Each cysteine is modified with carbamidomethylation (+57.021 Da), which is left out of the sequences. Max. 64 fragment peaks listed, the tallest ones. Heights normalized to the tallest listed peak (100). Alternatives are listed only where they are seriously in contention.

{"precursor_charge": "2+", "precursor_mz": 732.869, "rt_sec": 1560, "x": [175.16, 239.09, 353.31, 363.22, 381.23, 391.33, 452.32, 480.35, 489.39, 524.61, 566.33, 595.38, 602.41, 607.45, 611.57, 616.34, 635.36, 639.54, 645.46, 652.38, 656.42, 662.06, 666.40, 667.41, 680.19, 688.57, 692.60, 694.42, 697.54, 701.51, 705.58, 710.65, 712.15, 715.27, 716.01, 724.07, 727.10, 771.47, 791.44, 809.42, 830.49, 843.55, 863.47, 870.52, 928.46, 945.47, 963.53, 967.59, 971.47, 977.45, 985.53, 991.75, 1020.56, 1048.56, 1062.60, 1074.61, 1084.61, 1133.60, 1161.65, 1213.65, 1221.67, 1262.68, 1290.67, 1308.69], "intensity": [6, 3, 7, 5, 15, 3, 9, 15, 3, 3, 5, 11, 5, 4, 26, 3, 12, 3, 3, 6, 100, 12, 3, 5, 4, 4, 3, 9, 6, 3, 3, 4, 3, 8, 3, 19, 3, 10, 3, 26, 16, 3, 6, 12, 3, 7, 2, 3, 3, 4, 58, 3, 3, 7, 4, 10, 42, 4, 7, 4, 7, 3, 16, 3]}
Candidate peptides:
1. AATHVDVDPGVVER (90%)
Elemental formula: C62H101N19O22; Matched intensity: 74%; Measured neutral mass: 1463.723 Da; Order not fixed by the main ion series: P9-G10
Ions assigned:
ion	m/z
y1	175.16
a4	353.31
b4-H2O	363.22
b4	381.23
a5	452.32
b5	480.35
b6	595.38
y11^2	611.57
y6	656.42
y12^2	662.06
a7	666.40
b7	694.42
y13^2	697.54
precursor-H2O^2	724.07
y7	771.47
b8-H2O	791.44
b8	809.42
y8	870.52
b10-H2O	945.47
b10	963.53
y9-H2O	967.59
y9	985.53
b11	1062.60
y10	1084.61
a12	1133.60
b12	1161.65
y11	1221.67
a13	1262.68
b13	1290.67

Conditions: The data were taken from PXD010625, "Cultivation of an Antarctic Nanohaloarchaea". The sample: run type: fraction series; organism: Candidatus Nanohaloarchaeum antarcticus with Halorubrum lacusprofundi (enrichment co-culture); material: cells (whole cell protein extract); extract: SDS-PAGE gel slice, in-gel trypsin digest; fraction: gel slice 52-95 kDa. Cleavage enzyme: trypsin. The mass spectrometer used for acquisition was Orbitrap Fusion Lumos. MS2 resolution: low (0.5 m/z tolerance).